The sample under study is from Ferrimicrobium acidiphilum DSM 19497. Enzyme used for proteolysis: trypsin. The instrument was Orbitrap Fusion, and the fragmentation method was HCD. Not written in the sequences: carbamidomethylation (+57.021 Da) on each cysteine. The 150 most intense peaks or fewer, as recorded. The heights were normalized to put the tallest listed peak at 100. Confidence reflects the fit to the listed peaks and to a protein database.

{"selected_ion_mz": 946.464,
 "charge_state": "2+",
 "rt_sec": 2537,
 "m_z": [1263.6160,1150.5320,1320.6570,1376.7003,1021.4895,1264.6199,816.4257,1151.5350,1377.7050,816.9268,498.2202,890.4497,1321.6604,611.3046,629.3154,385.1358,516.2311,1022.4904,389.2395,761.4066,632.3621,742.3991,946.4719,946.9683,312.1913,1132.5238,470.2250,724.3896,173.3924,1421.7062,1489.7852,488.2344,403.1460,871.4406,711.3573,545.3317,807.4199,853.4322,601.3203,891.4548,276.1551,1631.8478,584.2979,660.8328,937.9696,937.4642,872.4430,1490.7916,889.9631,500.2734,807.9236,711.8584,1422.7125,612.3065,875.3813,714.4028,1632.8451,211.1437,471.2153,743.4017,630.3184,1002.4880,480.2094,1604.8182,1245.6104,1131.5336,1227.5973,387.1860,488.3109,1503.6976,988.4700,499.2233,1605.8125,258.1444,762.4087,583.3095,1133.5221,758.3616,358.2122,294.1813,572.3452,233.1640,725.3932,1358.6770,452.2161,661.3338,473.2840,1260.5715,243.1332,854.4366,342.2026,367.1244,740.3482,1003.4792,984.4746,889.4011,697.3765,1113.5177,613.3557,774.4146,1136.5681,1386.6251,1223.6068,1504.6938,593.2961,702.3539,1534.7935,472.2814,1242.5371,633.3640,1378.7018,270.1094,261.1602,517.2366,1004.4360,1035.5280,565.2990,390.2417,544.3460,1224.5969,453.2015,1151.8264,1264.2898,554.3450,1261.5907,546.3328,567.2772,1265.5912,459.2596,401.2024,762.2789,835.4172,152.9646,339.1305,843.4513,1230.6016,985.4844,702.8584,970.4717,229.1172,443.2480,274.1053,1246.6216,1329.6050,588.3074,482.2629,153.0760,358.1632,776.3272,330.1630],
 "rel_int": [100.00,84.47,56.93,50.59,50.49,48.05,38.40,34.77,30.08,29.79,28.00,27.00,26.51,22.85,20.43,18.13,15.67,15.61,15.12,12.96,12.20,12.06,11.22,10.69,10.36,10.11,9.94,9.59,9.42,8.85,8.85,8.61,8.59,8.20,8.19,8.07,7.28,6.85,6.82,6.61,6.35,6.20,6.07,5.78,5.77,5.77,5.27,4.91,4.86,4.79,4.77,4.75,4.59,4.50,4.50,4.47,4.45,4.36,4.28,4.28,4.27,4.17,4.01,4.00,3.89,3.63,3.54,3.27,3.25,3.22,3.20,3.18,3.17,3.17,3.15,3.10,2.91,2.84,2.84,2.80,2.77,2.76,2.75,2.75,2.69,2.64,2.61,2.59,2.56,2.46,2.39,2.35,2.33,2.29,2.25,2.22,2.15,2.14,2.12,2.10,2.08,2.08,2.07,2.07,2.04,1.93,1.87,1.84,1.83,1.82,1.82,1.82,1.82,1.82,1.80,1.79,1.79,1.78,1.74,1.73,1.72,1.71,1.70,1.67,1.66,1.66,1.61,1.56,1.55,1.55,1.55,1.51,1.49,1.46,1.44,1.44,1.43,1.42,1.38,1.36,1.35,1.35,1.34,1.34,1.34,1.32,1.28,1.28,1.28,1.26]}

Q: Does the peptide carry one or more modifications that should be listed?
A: Negative.

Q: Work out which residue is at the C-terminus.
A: K, that is, lysine.

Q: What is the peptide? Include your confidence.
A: EGTDLLLEMEESGVIEK - 99%

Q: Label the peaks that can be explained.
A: internal DL 229.1172; internal LE 243.1332; y2-H2O 258.1444; b3-H2O 270.1094; internal GTD 274.1053; y2 276.1551; internal DLL 342.2026; b4-H2O 385.1358; internal GTDL 387.1860; y3 389.2395; y3 isotope 390.2417; b4 403.1460; internal TDLL 443.2480; a5 488.2344; y4 488.3109; b5-H2O 498.2202; b5-H2O isotope 499.2233; b5 516.2311; b5 isotope 517.2366; y5 545.3317; y5 isotope 546.3328; a6 601.3203; b6-H2O 611.3046; b6-H2O isotope 612.3065; b6 629.3154; b6 isotope 630.3184; y6 632.3621; y6 isotope 633.3640; a7 714.4028; b7-H2O 724.3896; b7-H2O isotope 725.3932; b7 742.3991; b7 isotope 743.4017; y7 761.4066; y7 isotope 762.4087; a8 843.4513; y15++ 853.4322; b8 871.4406; b8 isotope 872.4430; y8 890.4497; y8 isotope 891.4548; precursor-H2O++ 937.4642; precursor-H2O++ isotope 937.9696; precursor++ 946.4719; precursor++ isotope 946.9683; b9-H2O 984.4746; b9-H2O isotope 985.4844; b9 1002.4880; y9-H2O 1003.4792; y9 1021.4895; y9 isotope 1022.4904; b10-H2O 1113.5177; b10 1131.5336; y10-H2O 1132.5238; y10-H2O isotope 1133.5221; y10 1150.5320; y10 isotope 1151.5350; y11-H2O 1245.6104; y11-H2O isotope 1246.6216; b11 1260.5715; y11 1263.6160; y11 isotope 1264.6199; b12-H2O 1329.6050; y12-H2O 1358.6770; y12 1376.7003; y12 isotope 1377.7050; y12 2nd isotope 1378.7018; b13-H2O 1386.6251; y13 1489.7852; y13 isotope 1490.7916; b14 1503.6976; b14 isotope 1504.6938; y14 1604.8182; y14 isotope 1605.8125

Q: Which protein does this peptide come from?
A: ATP synthase subunit beta (atpD1, A0A0D8FYN2), residues 205 to 221.

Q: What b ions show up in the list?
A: b4, b5, b6, b7, b8, b9, b10, b11 and b14.

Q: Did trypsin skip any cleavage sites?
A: No missed sites.

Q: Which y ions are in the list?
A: y2, y3, y4, y5, y6, y7, y8, y9, y10, y11, y12, y13, y14 and y15.